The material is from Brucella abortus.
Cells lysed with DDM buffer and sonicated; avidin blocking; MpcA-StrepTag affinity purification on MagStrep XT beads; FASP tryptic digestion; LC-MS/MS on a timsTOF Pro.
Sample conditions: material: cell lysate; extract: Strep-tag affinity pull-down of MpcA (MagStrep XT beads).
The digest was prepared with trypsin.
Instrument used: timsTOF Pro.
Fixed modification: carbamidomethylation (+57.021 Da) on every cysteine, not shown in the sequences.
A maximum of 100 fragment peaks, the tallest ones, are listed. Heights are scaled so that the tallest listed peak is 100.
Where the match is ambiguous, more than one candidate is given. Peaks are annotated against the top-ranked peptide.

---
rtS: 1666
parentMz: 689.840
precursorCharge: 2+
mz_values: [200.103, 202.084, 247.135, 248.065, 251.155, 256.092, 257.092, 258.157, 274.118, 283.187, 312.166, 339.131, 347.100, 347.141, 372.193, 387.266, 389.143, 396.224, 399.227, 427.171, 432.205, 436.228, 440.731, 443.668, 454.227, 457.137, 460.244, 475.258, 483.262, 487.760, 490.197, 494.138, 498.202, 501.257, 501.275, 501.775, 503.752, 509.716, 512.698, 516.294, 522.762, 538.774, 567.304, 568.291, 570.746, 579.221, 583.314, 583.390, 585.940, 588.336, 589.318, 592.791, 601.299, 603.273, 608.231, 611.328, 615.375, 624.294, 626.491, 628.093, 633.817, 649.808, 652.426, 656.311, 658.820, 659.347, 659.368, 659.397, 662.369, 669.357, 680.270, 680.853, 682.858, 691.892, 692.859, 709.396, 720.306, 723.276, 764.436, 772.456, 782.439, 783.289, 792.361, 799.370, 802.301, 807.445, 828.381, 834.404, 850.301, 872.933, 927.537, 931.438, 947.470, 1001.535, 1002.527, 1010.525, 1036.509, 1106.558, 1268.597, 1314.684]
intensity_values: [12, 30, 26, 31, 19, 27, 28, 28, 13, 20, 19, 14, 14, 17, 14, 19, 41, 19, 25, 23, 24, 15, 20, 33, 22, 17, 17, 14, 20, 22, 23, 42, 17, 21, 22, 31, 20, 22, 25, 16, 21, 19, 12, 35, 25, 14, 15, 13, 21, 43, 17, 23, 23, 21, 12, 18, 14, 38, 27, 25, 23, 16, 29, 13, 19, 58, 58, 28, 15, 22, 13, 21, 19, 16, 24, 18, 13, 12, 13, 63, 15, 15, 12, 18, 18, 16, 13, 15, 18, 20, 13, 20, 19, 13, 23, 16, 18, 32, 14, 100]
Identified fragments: [(475.26, "y5"), (588.34, "y6"), (659.37, "y7"), (772.46, "y8"), (460.24, "y9^2"), (274.12, "b2"), (389.14, "b3"), (720.31, "b6"), (624.29, "y12-H2O^2")]
Candidate sequences:
1. LCDAM[+15.9949]IAIAGEAK (prob. 90%)
Mods: oxidation on M5
Chemical formula: C57H99N15O20S2
Calculated mass: 1377.6632 Da
Explained intensity: 13%
Bond coverage: 7 of 12
Source protein: Glycine dehydrogenase (decarboxylating) (gcvP, P62920)
Species: Brucella abortus
Observed mass: 1377.665 Da
Order taken from the database: L1-C2, A9-K13